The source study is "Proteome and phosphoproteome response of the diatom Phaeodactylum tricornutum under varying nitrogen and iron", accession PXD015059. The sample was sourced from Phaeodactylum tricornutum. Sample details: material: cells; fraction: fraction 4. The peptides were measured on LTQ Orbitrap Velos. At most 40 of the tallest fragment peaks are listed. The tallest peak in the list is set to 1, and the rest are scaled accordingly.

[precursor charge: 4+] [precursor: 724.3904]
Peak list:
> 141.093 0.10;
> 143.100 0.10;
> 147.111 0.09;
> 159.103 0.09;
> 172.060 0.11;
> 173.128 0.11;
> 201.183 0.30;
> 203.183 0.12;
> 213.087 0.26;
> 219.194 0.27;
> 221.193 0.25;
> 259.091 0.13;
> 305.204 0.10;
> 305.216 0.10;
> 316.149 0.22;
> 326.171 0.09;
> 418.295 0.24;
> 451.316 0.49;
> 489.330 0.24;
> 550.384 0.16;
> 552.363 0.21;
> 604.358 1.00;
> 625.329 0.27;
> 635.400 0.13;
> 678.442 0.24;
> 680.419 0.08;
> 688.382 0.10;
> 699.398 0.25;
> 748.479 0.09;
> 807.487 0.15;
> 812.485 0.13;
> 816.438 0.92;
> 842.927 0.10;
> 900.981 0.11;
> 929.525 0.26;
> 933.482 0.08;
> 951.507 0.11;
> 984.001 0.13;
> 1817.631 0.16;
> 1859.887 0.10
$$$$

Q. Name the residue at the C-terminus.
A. Lysine, K.

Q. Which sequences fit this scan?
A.
1. [iTRAQ8plex]-LADPDLTDDEM[Oxidation]NK[iTRAQ8plex]IM[Oxidation]TK[iTRAQ8plex]	0.99

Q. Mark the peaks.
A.
213.087,internal-DP
305.216,intact tag
326.171,internal-PDL
418.295,b1
451.316,y1
489.330,b2
552.363,y2
604.358,b3
635.400,y3-64
699.398,y3
748.479,y4-64
812.485,y4
816.438,b5
929.525,b6

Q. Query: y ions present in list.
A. y1, y2, y3 and y4.